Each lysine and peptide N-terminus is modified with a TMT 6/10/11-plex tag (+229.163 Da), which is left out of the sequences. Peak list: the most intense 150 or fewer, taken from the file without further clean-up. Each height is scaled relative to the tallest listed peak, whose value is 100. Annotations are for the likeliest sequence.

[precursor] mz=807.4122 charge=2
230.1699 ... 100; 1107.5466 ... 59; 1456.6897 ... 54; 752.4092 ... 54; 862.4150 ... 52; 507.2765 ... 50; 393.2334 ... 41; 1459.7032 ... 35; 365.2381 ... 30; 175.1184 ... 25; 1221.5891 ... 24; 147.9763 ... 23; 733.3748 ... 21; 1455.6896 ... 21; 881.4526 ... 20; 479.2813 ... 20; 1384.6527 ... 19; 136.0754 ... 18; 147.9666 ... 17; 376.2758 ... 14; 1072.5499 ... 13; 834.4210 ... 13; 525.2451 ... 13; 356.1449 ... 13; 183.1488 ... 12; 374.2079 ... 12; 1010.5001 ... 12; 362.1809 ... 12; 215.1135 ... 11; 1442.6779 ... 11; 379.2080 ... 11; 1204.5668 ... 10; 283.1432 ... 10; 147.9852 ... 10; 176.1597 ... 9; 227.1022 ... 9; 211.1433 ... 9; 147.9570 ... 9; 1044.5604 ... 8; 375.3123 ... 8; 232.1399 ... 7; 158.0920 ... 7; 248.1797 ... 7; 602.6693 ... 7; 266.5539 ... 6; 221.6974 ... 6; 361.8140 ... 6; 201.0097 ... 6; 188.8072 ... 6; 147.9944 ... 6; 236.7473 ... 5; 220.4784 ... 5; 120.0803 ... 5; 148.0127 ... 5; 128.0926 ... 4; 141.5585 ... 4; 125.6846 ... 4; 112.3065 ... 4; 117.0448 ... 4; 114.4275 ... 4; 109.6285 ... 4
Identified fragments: y1 (175.12), y2 (232.14), y3 (379.21), y6 (752.41), y7 (881.45), y8 (1010.50), y9 (1107.55), y10 (1221.59), b1 (393.23), b2 (507.28), b4 (733.37), b5 (862.42), b7 (1072.55), y1-NH3 (158.09), y2-NH3 (215.11), y3-NH3 (362.18), y4-NH3 (525.25), y10-NH3 (1204.57), a1 (365.24), a2 (479.28), a5 (834.42), a7 (1044.56), PI-CO internal (183.15), PI internal (211.14), PE internal (227.10), PEE internal (356.14), PIY internal (374.21), imm. F (120.08), imm. Y (136.08), whole tag (230.17)
Peptide call: YNPEEPIYFGR, very high, 99%
Mods: only the fixed ones
Elemental formula: C73[13C]4H109N16[15N]O21
Calculated mass: 1612.8088 Da
Error: +0.6 ppm
Matched intensity: 68%
Bond coverage: 9 of 10
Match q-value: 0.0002
Protein: Glycoprotein-N-acetylgalactosamine 3-beta-galactosyltransferase 1 (C1GALT1, A0A8I3S336)
Measured neutral mass: 1612.810 Da
Residues whose order the peaks leave open: P6-I7

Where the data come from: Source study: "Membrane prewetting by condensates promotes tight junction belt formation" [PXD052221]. The sample was sourced from Canis lupus familiaris. Conditions of this sample: strain: MDCK-II. The protein sample was treated with trypsin for digestion. Acquired on Orbitrap Fusion Lumos.